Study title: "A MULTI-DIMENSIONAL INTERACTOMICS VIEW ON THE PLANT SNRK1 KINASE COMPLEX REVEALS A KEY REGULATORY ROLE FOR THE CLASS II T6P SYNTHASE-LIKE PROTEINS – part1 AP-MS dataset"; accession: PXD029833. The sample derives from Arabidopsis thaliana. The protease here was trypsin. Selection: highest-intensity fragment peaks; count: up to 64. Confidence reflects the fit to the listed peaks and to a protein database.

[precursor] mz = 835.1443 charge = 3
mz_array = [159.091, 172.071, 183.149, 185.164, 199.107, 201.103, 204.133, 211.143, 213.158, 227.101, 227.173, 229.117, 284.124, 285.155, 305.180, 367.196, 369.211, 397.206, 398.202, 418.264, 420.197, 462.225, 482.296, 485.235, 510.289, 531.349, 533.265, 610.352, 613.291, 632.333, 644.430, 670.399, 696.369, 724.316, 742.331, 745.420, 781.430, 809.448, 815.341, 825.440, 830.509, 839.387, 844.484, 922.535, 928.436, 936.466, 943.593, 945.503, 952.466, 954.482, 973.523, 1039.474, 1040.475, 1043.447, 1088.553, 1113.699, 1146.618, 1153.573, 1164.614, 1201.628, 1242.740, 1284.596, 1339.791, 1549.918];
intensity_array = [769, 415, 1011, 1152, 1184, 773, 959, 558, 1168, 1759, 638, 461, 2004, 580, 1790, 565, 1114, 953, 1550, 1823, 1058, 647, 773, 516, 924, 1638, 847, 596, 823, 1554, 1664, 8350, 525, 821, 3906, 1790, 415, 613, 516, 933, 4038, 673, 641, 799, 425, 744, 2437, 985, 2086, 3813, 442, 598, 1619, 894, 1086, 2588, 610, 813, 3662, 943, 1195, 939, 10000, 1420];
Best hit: VLPTAQSGAEPLPEGLLWLLLTGK
Estimated confidence: near certain
Mods: none | Calculated monoisotopic mass: 2502.4098 Da | Error: +0.5 ppm | Intensity explained: 68% | Cleavages seen: 15 of 23 | Measured neutral mass: 2502.411 Da | Order not shown by the fragments: V1-L2, P3-A5, S7-A9, P11-L12, G15-L16, G23-K24
Fragment assignments: 159.09 (W immonium), 183.15 (int LP-CO), 185.16 (a2+), 199.11 (int PT), 204.13 (y2+), 211.14 (int LP), 213.16 (b2+), 227.10 (int EP), 227.17 (int LL), 284.12 (int PEG), 305.18 (y3+), 397.21 (int LPEG), 398.20 (int PTAQ), 418.26 (y4+), 482.30 (b5+), 485.24 (int PTAQS), 510.29 (int PEGLL), 531.35 (y5+), 610.35 (b6+), 644.43 (y6+), 670.40 (y12++), 696.37 (int PEGLLW), 825.44 (b9+), 830.51 (y7+), 936.47 (b10-H2O+), 943.59 (y8+), 954.48 (b10+), 1113.70 (y10+), 1146.62 (b12-H2O+), 1164.61 (b12+), 1242.74 (y11+), 1339.79 (y12+), 1549.92 (y14+)